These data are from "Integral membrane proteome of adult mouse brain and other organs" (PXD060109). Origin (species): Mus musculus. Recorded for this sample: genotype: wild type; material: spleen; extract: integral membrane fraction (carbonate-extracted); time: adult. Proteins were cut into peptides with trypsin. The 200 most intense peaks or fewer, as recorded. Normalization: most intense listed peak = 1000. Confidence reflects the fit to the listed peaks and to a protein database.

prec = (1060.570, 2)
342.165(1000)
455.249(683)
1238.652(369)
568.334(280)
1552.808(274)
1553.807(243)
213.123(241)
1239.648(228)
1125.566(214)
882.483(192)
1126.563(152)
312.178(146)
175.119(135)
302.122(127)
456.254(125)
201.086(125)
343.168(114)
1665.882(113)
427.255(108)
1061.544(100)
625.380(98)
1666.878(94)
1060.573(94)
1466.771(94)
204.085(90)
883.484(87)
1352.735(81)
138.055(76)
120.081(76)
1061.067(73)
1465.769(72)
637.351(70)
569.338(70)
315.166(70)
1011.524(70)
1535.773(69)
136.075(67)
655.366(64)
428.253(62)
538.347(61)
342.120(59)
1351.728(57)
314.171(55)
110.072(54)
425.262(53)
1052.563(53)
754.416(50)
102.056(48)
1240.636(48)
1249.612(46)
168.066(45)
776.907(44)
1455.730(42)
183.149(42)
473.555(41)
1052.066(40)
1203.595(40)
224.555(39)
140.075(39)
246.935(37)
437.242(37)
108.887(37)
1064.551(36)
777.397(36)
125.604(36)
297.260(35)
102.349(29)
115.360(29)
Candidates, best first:
- (+27.99)-LAEIISNILNEQESLIHR: 0.90
Matched intensity: 84% | From protein: H2-M beta 2 (H2-DMb2, Q31099) | Protein positions: 72-89 | Taxon: Mus musculus | Precursor neutral mass: 2119.125 Da
Ion assignments:
Imm-E 102.056
Imm-H 110.072
y1 175.119
AE internal 201.086
b2 213.123
y2 312.178
a3 314.171
ISN internal 315.166
b3 342.165
b3 M+1 343.168
y3 425.262
a4 427.255
IISN internal 428.253
b4-H2O 437.242
b4 455.249
b4 M+1 456.254
y4 538.347
b5 568.334
b5 M+1 569.338
y5 625.380
b6-H2O 637.351
b6 655.366
y6 754.416
y13^2 776.907
b8 882.483
b8 M+1 883.484
y8 1011.524
precursor-NH3^2 1052.066
precursor-NH3^2 M+1 1052.563
precursor^2 1060.573
precursor^2 M+1 1061.067
y9 1125.566
y9 M+1 1126.563
b11 1238.652
b11 M+1 1239.648
y11 1351.728
y11 M+1 1352.735
y12 1465.769
y12 M+1 1466.771
y13-NH3 1535.773
y13 1552.808
y13 M+1 1553.807
y14 1665.882
y14 M+1 1666.878